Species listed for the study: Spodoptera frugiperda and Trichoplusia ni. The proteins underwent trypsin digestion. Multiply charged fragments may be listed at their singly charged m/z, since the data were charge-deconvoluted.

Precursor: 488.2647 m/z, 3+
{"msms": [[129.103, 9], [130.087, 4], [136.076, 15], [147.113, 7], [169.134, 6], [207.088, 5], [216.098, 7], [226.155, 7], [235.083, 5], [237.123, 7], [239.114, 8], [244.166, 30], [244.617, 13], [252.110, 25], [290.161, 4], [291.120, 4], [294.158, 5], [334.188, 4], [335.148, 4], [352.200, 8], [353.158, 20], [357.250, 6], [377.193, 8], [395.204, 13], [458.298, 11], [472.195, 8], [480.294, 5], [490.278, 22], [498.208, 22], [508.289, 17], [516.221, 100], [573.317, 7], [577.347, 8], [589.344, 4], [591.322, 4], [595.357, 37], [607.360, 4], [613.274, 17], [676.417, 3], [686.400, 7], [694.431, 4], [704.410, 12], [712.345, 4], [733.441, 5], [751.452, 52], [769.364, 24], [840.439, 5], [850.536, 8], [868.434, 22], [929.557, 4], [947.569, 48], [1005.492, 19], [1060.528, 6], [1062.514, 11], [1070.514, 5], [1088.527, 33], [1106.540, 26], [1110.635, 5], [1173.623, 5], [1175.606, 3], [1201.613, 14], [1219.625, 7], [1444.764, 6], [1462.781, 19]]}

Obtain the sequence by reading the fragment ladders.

The precursor's neutral mass is 1461.772 Da, given m/z 488.2647 and charge 3+.

y series, reading in from the C-terminus, initial value water plus a proton (19.018):
y1 147.113: +128.095 = K
y2 244.166: +97.053 = P
y3 357.250: +113.084 = L/I
y4 458.298: +101.048 = T
y5 595.357: +137.059 = H
y6 694.431: +99.074 = V
y7 751.452: +57.021 = G
y9 947.569: +196.117 = a gap (could be P + V, in either order)
y10 1110.635: +163.066 = Y
Interval from the last y ion to the full peptide (MH+): 352.14 = residues left unassigned

The b ladder begins at 1.007 (a proton) and is read from the N-terminus:
b2 252.110: +251.103 = a gap (could be H + N, in either order)
b3 353.158: +101.048 = T
b4 516.221: +163.063 = Y
b5 613.274: +97.053 = P
b6 712.345: +99.071 = V
b7 769.364: +57.019 = G
b8 868.434: +99.070 = V
b9 1005.492: +137.058 = H
b10 1106.540: +101.048 = T
b11 1219.625: +113.085 = L/I
What is left from the last b ion to MH+ less water: 225.14 = a gap (could be K + P, in either order)

Sequence with mass gaps: (251.103 Da)TYPVGVHTLPK. Any L could be I.

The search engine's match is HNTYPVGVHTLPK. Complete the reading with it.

251.103 = HN (calculated 251.102)
Its calculated mass is 1461.773 Da, and the precursor gives 1461.772.

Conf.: near certain, 99%
Assigned peaks: b4 at 516.221 | y7 at 751.452 | y9 at 947.569 | y5 at 595.357 | b10-H2O at 1088.527 | y2 at 244.166 | b10 at 1106.540 | b2 at 252.110 | b7 at 769.364 | b4-H2O at 498.208 | int. PVGVH at 490.278 | b8 at 868.434 | b3 at 353.158 | b9 at 1005.492 | precursor at 1462.781 | b5 at 613.274 | Imm-Y at 136.076 | b11-H2O at 1201.613 | int. GVHT at 395.204 | y4 at 458.298 | y1-H2O at 129.103 | int. HTL at 352.200 | y5-H2O at 577.347 | int. HT at 239.114 | int. NT at 216.098 | y1 at 147.113 | b11 at 1219.625 | y2-H2O at 226.155 | y3 at 357.250 | y10 at 1110.635 | int. GVH at 294.158 | y7-H2O at 733.441 | b2-NH3 at 235.083 | a8 at 840.439 | y9-H2O at 929.557 | b3-H2O at 335.148 | y1-NH3 at 130.087 | y6 at 694.431 | b6 at 712.345 | int. HTL-H2O at 334.188 | y6-H2O at 676.417